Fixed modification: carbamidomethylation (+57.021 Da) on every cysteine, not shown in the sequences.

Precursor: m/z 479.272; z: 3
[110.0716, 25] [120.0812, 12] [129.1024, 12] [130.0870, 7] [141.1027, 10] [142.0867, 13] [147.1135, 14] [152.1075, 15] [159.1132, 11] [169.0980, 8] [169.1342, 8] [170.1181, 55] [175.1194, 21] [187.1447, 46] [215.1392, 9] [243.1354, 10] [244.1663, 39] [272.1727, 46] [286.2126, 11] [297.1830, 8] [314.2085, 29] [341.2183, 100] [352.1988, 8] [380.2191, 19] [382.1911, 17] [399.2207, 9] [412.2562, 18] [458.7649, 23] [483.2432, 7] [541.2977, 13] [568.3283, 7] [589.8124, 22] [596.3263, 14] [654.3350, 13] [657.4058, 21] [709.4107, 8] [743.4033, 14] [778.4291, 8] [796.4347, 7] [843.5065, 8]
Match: LMHK[hydroxyisobutyryl]LSVEAPPK - fairly high
Modified residues: hydroxyisobutyrylation on K4
Elemental formula: C65H110N16O18S
Theoretical neutral mass: 1434.7905 Da
Matched intensity: 40%
Backbone bonds with an ion: 9 of 11
Protein's organism: Mus musculus
Observed mass: 1434.794 Da
Order not shown by the fragments: L1-H3
Fragment matches:
ion	m/z
y3+	341.22
y2+	244.17
Imm-H	110.07
y4+	412.26
b3+	382.19
y1+	147.11
b4+	596.33
y5+	541.30
y1-H2O+	129.10
b6-H2O+	778.43
b5+	709.41
b6+	796.43
a4+	568.33
internal-MHK[hydroxyisobutyryl]	483.24
y1-NH3+	130.09

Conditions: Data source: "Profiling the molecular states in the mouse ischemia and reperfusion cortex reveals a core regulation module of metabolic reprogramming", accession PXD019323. This one is from Mus musculus. The study examines how lactate accumulating during the ischemia stage of ischemic stroke affects brain injury through protein lysine lactylation. Label-free proteome and lactylproteome profiling compared mouse ischemic cortex from sham mice, mice after 6 h ischemia, and mice after 1.5 h ischemia plus 24 h reperfusion, with three replicates per group. Enzyme used for proteolysis: trypsin. Mass spectrometer Q Exactive Plus, fragmentation HCD.